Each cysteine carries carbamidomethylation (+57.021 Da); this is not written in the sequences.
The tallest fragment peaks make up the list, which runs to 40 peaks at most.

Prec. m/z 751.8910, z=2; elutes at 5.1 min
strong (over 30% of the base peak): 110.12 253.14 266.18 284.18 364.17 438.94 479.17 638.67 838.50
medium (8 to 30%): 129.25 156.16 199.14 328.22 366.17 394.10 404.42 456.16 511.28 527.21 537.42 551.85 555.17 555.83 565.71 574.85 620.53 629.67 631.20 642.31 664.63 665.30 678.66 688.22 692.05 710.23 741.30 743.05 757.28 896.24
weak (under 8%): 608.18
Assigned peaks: 284.18 = y2, 511.28 = y4, 741.30 = y6, 838.50 = y7, 638.67 = y10++, 364.17 = b3, 479.17 = b4, 665.30 = b5, 266.18 = y2-H2O, 366.17 = y3-NH3, 608.18 = y5-H2O, 199.14 = a2, 743.05 = parent-H2O++, 110.12 = H immonium
Candidate: ILHDWPDDKVHK (high, 99%)
Modified residues: none | Chemical formula: C69H103N19O19 | Matched intensity: 55% | Neutral mass: 1501.767 Da

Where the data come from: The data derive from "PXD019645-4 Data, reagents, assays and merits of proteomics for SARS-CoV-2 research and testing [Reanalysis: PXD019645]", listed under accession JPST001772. Proteins were cut into peptides with trypsin. The data come from Orbitrap Fusion Lumos. Low-resolution MS/MS; allow 0.5 m/z on fragment masses.